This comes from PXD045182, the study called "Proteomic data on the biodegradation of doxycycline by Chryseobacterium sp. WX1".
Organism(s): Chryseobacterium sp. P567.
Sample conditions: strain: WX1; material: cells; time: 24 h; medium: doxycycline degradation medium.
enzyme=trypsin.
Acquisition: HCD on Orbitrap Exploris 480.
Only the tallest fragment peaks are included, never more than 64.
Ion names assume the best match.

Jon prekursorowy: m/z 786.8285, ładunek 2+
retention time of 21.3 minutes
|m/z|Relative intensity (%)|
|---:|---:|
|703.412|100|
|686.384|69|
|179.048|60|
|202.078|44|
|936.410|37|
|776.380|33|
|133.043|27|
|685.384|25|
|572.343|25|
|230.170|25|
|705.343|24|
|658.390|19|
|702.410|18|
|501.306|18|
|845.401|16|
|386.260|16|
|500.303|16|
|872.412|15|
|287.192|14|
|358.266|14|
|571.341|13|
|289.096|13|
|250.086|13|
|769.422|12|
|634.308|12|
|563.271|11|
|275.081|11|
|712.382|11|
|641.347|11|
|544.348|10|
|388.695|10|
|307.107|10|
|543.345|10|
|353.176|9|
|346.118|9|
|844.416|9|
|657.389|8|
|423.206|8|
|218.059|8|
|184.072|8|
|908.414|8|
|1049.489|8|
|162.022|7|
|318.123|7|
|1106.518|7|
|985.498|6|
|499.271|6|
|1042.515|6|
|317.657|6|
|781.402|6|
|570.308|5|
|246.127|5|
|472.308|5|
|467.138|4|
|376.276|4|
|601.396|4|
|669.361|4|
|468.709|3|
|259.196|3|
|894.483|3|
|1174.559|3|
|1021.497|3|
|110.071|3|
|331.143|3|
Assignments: imm(C(cam)) 133.043 | y1 179.048 | whole tag 230.170 | y2 250.086 | int(GC[Carbamidomethyl]G) 275.081 | y3-18 289.096 | y3 307.107 | int(C[Carbamidomethyl]IG) 331.143 | int(GC[Carbamidomethyl]GA) 346.118 | y4 467.138 | b3-64 499.271 | b3 563.271 | b4-64 570.308 | b4 634.308 | b5-64 641.347 | b5 705.343 | b6-64 712.382 | b6 776.380 | b7-64 872.412 | a7 908.414 | b7 936.410 | b8-64 985.498 | a8 1021.497 | b9-64 1042.515 | b8 1049.489 | b9 1106.518
Sequences that fit:
#1 [TMT6plex]-AM[Oxidation]DAAAC[Carbamidomethyl]IGC[Carbamidomethyl]GAC[Carbamidomethyl]	0.99
PTMs: a TMT 6/10/11-plex tag on the N-terminus, oxidation on M2, carbamidomethylation on C7, carbamidomethylation on C10 and carbamidomethylation on C13 | Chemical formula: C57[13C]4H102N17[15N]O22S4 | Calculated monoisotopic mass: 1571.6403 Da | Error: +1.3 ppm | Share of listed intensity explained: 40% | Bonds covered: 10 of 12 | Neutral mass: 1571.642 Da | Specificity: one end was not made by the enzyme